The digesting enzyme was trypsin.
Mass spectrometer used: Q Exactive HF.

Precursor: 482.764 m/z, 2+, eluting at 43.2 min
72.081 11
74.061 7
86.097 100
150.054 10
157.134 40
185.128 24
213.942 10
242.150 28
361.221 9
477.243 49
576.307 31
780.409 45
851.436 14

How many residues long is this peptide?
The peptide is 10 residues long.

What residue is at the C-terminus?
R = arginine.

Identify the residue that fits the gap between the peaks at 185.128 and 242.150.
They sit 57.022 apart, and that matches glycine (G) (residue mass 57.021).

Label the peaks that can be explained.
477.243  y5
576.307  y6
780.409  y8
851.436  y9
185.128  b2
242.150  b3
157.134  a2
72.081  imm V
74.061  imm T
86.097  imm L/I

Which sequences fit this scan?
{"LAGFVGTGSR": "99%"}

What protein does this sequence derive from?
Rhamnan synthesis F family protein (NMQ05_11485, A0ACD4B2B5, Microbacterium maritypicum), residues 582 to 591 (not unique: other genes encoding it, 1).

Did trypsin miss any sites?
Count: 0.

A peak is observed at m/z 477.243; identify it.
The m/z 477.243 peak is y5, meaning the last 5 residues (GTGSR), charge 1+.

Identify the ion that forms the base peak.
Ion imm L/I is the peak at m/z 86.097: the immonium ion of leucine or isoleucine.